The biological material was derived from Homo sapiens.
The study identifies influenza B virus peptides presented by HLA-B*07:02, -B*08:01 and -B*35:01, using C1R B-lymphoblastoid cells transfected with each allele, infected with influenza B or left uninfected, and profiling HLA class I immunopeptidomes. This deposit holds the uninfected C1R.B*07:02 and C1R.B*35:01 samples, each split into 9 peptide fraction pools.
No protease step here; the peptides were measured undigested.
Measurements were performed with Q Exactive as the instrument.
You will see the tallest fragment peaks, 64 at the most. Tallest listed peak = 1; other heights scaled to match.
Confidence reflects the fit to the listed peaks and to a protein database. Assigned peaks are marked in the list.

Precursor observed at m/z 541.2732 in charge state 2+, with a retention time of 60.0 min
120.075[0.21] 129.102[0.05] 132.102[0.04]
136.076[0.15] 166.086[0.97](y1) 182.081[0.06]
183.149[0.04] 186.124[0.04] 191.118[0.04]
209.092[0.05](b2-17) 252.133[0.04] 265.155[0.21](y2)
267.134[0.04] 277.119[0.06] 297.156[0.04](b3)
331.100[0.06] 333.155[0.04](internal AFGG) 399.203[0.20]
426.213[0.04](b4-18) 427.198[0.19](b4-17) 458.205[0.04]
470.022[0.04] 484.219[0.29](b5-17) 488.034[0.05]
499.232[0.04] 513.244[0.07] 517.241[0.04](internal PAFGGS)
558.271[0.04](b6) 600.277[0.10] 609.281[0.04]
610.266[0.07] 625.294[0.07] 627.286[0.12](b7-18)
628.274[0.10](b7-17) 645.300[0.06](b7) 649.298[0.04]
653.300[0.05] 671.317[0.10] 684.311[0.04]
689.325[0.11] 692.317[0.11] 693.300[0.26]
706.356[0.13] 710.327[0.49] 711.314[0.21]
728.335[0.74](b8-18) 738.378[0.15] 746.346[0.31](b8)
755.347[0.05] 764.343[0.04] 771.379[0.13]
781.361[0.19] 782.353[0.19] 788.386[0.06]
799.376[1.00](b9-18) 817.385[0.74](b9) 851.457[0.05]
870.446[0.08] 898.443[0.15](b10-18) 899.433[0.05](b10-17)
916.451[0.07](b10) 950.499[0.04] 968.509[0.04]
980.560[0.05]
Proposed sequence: QPAFGGSTAVF
Estimated probability: 99%
Competing matches: none close
Modifications: none; Calculated monoisotopic mass: 1080.5240 Da; Precursor error: +7.2 ppm; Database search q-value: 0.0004; Order not shown by the fragments: Q1-A3, F4-G6